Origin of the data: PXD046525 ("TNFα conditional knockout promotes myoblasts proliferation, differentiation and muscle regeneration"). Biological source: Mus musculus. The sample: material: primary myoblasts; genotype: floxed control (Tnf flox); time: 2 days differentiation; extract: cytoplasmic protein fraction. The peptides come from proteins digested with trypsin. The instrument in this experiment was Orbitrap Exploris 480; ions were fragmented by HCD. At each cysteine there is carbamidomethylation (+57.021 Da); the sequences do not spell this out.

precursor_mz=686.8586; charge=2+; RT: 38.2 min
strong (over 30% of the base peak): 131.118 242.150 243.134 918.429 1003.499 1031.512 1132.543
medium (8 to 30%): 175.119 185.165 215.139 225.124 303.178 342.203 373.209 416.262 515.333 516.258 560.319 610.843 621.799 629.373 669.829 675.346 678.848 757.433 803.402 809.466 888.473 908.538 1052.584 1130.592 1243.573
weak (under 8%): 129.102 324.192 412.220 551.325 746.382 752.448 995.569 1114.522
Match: ELVLN(deam)GADTAVNR
Chance of being right: 0.99
Lower-ranked matches: none close
PTMs: deamidation on N5 | Formula: C57H97N17O22 | Monoisotopic mass: 1371.6994 Da | Share of listed intensity explained: 41% | From protein: Probable E3 ubiquitin-protein ligase HERC4 (Herc4, Q6PAV2) | Protein positions: 878-890 | Organism: Mus musculus
Marked peaks:
y1 +R 175.119
y5 560.319
y6 +D 675.346
y7 +A 746.382
y8 +G 803.402
y9 +N(deam) 918.429
y10 +L 1031.512
y10^2+ 516.258
y11 +V 1130.592
b2 +EL 243.134
b3 +V 342.203
b2-H2O 225.124
b3-H2O 324.192
a2 215.139